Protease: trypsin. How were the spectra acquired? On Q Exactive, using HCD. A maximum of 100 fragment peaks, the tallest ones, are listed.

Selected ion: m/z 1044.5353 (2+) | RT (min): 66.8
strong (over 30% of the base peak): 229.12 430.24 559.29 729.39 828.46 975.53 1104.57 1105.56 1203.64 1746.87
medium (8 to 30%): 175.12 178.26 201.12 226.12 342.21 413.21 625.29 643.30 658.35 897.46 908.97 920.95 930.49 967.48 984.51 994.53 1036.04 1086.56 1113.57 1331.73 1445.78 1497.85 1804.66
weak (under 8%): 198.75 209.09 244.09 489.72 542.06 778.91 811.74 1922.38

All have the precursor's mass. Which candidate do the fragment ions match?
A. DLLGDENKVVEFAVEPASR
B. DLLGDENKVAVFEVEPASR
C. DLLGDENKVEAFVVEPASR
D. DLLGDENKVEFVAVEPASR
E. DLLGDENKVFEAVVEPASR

DLLGDENKVEFVAVEPASR, candidate D. Matched ions (b and y): 15 for A, 14 for B, 15 for C, 17 for D and 15 for E.

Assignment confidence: 0.99
Annotated peaks: y1 (175.12) | y4 (430.24) | y5 (559.29) | y6 (658.35) | y7 (729.39) | y8 (828.46) | y9 (975.53) | y10 (1104.57) | y11 (1203.64) | y12 (1331.73) | y13 (1445.78) | y16 (1746.87) | y17++ (930.49) | b2 (229.12) | b3 (342.21) | b6 (643.30) | b9 (984.51) | y4-NH3 (413.21) | y10-H2O (1086.56) | y14-H2O++ (778.91) | b6-H2O (625.29) | b9-NH3 (967.48) | a2 (201.12) | p-NH3++ (1036.04) | int. EN (244.09)